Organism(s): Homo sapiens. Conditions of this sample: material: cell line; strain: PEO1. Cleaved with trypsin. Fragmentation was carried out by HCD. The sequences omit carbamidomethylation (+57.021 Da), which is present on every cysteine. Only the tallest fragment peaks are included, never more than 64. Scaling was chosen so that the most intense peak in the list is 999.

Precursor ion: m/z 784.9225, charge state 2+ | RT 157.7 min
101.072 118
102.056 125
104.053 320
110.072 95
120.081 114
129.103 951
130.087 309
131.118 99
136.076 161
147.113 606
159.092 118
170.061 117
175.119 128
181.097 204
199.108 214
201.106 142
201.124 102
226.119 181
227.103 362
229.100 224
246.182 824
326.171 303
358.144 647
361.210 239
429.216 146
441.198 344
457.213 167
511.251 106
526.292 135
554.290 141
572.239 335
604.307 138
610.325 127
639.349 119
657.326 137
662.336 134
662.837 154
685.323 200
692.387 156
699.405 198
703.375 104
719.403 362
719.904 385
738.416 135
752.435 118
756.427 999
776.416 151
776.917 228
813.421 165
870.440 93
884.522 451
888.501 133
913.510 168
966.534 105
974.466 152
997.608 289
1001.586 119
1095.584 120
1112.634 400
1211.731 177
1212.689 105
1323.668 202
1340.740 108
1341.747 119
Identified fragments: y1 at 147.113, y2 at 246.182, y3 at 361.210, y6 at 699.405, y7 at 756.427, y8 at 884.522, y9 at 997.608, y10 at 1112.634, y12 at 1340.740, y13++ at 719.403, b2 at 229.100, b3 at 358.144, b4 at 457.213, b5 at 572.239, b6 at 685.323, b7 at 813.421, b8 at 870.440, b12 at 1323.668, b12++ at 662.336, y1-H2O at 129.103, y1-NH3 at 130.087, y7-H2O at 738.416, a2 at 201.106, a4 at 429.216, a6 at 657.326, precursor-NH3++ at 776.416, PE-CO internal at 199.108, PQ internal at 226.119, PE internal at 227.103, PEV internal at 326.171, PEVD internal at 441.198, imm(Q) at 101.072, imm(E) at 102.056, imm(M) at 104.053, b12++ 13C at 662.837, y13++ 13C at 719.904, precursor-NH3++ 13C at 776.917, y12 13C at 1341.747
Ranked matches: {"MPEVDLKGPQIDVK": 0.99}
Molecular formula: C69H117N17O22S
Theoretical neutral mass: 1567.8280 Da
Protein match: Protein AHNAK2 (AHNAK2, Q8IVF2)
Position in protein: 2741-2754
Measured neutral mass: 1567.830 Da